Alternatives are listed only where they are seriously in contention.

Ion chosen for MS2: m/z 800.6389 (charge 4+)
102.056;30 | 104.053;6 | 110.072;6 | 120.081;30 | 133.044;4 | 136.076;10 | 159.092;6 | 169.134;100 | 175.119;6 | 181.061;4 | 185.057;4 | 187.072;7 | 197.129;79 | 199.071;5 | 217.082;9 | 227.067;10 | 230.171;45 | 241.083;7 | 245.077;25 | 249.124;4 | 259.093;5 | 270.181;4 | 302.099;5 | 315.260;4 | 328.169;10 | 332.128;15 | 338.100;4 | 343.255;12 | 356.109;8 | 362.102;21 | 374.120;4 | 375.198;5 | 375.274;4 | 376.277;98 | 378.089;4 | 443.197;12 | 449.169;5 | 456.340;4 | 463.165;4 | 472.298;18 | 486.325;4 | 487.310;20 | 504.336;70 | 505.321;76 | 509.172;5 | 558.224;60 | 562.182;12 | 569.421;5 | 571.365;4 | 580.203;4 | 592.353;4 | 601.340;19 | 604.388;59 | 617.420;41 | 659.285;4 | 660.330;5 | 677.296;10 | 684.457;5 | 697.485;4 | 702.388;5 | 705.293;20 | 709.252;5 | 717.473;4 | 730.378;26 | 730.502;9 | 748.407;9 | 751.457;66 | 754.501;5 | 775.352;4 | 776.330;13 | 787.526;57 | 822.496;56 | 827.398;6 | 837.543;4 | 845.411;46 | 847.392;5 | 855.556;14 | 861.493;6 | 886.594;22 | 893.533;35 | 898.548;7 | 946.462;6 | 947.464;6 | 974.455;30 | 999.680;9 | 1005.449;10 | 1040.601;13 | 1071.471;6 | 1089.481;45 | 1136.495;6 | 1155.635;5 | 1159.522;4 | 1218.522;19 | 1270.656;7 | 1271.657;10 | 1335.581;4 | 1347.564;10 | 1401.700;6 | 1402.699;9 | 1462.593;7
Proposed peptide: [TMT6plex]-LEEEDEDEEDGESGC[Carbamidomethyl]TFLVGLIQK[TMT6plex]
Confidence: very strong, 99%
Molecular formula: C130[13C]8H217N29[15N]2O53S
Theoretical neutral mass: 3198.5168 Da
Share of listed intensity explained: 43%
Bond coverage: 17 of 23
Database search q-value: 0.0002
Source protein: Calpain-2 catalytic subunit (CAPN2, P17655)
Position in protein: 391-414
Taxon: Homo sapiens
Measured neutral mass: 3198.526 Da
Order not shown by the fragments: G11-F17
Peak labels:
y1 +K[TMT6plex]: 376.277
y2 +Q: 504.336
y3 +I: 617.420
y4 +L: 730.502
y5 +G: 787.526
y6 +V: 886.594
y7 +L: 999.680
b1 +[TMT6plex]-L: 343.255
b2 +E: 472.298
b3 +E: 601.340
b4 +E: 730.378
b5 +D: 845.411
b6 +E: 974.455
b7 +D: 1089.481
b8 +E: 1218.522
b9 +E: 1347.564
b10 +D: 1462.593
y2-H2O: 486.325
y2-NH3: 487.310
b5-H2O: 827.398
b7-H2O: 1071.471
a1: 315.260
a4: 702.388
a6: 946.462
LVG internal: 270.181
EDG internal: 302.099
EED-H2O internal: 356.109
EED internal: 374.120
E immonium: 102.056
F immonium: 120.081
C(cam) immonium: 133.044
whole tag: 230.171
a6 isotope: 947.464

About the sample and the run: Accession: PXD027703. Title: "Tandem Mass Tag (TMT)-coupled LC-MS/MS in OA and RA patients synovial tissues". Species: Homo sapiens. Sample conditions: run type: fraction series; material: synovial tissue; mixed groups: rheumatoid arthritis pools and osteoarthritis pools; extract: high pH reversed-phase peptide fraction. The peptides result from digestion with trypsin. The spectra come from Q Exactive, and fragmentation was by HCD.